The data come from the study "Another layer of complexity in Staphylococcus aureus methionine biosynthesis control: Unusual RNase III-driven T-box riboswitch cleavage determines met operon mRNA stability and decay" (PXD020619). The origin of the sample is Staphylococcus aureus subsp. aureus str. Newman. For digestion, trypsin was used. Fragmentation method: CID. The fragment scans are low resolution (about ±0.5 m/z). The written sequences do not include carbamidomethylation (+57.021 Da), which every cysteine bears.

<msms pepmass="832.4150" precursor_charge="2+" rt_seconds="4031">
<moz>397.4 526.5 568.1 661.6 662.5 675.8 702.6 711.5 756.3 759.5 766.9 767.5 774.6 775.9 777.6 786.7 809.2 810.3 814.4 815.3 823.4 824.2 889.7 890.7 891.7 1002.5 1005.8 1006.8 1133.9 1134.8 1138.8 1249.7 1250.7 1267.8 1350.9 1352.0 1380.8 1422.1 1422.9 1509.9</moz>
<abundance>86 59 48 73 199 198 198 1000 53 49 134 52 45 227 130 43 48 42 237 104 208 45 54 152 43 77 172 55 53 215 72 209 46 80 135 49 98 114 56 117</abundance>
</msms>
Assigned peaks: 711.5 -> y12^2+, 775.9 -> y13^2+, 1134.8 -> y9, 1249.7 -> y10, 823.4 -> prec-H2O^2+, 662.5 -> y5, 702.6 -> y12-H2O^2+, 675.8 -> y11^2+, 1005.8 -> y8, 890.7 -> y7, 1350.9 -> y11, 777.6 -> y6, 1509.9 -> b13, 1422.1 -> y12, 1380.8 -> b12, 397.4 -> y3 or b4-H2O, 1267.8 -> b11, 1002.5 -> b9, 1138.8 -> b10, 526.5 -> y4, 1422.9 -> y12 iso1, 1006.8 -> y8 iso1, 1352.0 -> y11 iso1, 759.5 -> y6-H2O, 568.1 -> y9^2+, 774.6 -> b7, 891.7 -> y7 iso1
Sequence: IEATDEDIDK[Label:13C(6)15N(2)]ELEK[Label:13C(6)15N(2)] (prob. 99%)
PTMs: a heavy SILAC label on K10 and a heavy SILAC label on K14; Mass error: -1.0 ppm; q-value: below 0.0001; Protein: Trigger factor (tig, A6QHK9); Location: 372-385